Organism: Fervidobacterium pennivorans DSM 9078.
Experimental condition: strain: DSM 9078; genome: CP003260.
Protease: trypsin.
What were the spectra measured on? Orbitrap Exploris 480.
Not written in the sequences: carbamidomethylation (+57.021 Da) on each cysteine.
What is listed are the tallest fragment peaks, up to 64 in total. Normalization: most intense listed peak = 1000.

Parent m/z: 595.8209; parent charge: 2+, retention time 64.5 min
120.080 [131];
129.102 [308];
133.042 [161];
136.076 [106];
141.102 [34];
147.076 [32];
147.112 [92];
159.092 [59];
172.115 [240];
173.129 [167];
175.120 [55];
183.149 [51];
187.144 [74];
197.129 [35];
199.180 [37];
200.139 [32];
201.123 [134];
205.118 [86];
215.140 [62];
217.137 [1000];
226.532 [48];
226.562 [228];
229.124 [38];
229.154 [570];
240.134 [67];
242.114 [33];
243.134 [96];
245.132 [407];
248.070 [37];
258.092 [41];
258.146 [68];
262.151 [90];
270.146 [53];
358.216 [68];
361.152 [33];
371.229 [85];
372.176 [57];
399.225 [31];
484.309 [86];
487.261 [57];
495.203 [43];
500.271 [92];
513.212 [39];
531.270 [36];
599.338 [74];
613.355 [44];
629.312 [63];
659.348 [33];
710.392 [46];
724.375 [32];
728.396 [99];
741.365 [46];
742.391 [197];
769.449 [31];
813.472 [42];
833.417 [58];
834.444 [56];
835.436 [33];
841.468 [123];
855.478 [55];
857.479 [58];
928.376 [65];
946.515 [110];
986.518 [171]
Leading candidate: MLIEKIEEVS
ID confidence: high
Chemical formula: C52H91N11O18S; Precursor mass error: +0.7 ppm; Cleavages seen: 5 of 9; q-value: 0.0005; Source protein: Methyl-accepting chemotaxis protein (Ferpe_0367, H9UAG4); Location: 575-584; Species: Fervidobacterium pennivorans; Specificity: one end was not made by the enzyme; Residues the ladder does not order: M1-L2, K5-E7, V9-S10
Fragment assignments: a_2 at 217.137, b_2 at 245.132, b_8 at 986.518, y_8 at 946.515, int. EKIE at 500.271, y_2 at 205.118, int. LIEK at 484.309, int. IEK at 371.229, b_3 at 358.216, b_7 at 857.479, y_7 at 833.417, b_4 at 487.261, int. IEE at 372.176